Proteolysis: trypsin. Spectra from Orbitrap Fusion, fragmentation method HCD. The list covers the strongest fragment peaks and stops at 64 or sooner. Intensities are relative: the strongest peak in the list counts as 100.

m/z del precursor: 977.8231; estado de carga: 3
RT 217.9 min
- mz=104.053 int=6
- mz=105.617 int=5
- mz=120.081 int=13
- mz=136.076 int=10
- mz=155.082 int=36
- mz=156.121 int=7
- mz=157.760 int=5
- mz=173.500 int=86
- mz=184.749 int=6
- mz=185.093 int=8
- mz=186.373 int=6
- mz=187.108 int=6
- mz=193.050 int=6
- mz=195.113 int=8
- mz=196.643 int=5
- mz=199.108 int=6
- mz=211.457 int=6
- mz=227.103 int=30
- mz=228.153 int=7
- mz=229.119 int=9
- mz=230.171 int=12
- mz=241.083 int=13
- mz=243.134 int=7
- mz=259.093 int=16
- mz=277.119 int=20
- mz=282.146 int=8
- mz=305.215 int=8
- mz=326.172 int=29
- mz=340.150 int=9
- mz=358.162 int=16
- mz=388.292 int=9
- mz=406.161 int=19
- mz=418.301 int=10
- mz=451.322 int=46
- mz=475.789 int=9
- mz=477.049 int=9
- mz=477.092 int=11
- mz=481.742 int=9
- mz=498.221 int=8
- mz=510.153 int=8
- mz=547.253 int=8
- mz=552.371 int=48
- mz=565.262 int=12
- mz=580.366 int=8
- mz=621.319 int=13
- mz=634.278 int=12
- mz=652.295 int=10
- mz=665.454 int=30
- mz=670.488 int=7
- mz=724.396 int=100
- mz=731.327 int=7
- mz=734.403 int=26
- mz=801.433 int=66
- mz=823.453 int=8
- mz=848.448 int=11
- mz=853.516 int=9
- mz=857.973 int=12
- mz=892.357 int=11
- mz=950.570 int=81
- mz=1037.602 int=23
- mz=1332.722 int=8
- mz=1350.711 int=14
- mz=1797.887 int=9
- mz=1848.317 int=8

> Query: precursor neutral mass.
A neutral mass of 2930.447 Da follows from (m/z − 1.00728) × 3.

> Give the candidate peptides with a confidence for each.
FEEVEEEPEVIPGPPSESPGMLTK(+304.21)
Probability: 99%

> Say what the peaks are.
mz,ion
451.322,y1
552.371,y2
665.454,y3
853.516,y5
950.570,y6
475.789,y6^2
1037.602,y7
724.396,y11^2
801.433,y13^2
857.973,y14^2
277.119,b2
406.161,b3
634.278,b5
892.357,b7
1332.722,y10-H2O
155.082,PG internal
185.093,PS internal
195.113,PP internal
199.108,EP-CO internal
227.103,EP internal
229.119,EV internal
241.083,EE-H2O internal
259.093,EE internal
282.146,PPS internal
326.172,PEV internal
340.150,EEV-H2O internal
358.162,EEV internal
498.221,PPSES internal
565.262,PGPPSE internal
104.053,immonium M
120.081,immonium F
305.215,tag ion

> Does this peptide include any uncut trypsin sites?
Count: 0.